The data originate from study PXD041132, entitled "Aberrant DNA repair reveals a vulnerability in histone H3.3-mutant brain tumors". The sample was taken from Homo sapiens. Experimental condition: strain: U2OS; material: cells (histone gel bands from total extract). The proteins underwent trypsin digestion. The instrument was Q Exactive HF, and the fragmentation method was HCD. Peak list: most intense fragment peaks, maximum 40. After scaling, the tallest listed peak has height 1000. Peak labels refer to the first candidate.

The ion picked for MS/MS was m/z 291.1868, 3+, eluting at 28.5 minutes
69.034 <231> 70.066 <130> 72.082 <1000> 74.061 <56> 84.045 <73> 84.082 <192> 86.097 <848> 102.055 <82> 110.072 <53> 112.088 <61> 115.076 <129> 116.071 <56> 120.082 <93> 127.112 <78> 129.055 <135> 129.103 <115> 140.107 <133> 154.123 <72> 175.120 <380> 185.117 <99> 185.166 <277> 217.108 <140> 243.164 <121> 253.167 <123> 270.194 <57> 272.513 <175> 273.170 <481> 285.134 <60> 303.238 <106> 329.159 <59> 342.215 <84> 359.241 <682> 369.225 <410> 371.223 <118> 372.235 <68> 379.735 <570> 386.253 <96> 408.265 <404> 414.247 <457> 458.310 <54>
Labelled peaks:
175.120,y1 +R
359.241,y2 +K(+56.03)
458.310,y3 +V
379.735,y6^2 +RSG
270.194,b2 +IR
414.247,b4 +SG
342.215,y2-NH3
371.223,y6-NH3^2
253.167,b2-NH3
386.253,a4
72.082,imm. V
86.097,imm. L/I
112.088,imm. R-NH3
First choice: IRSGVK(+56.03)R, probability 0.90
Modifications: propionylation on K6
Mass error: -1.6 ppm
Explained intensity: 53%
Backbone bonds with an ion: 5 of 6
Source protein: Flap endonuclease 1 (FEN1, P39748)
Position in protein: 321-327
Organism: Homo sapiens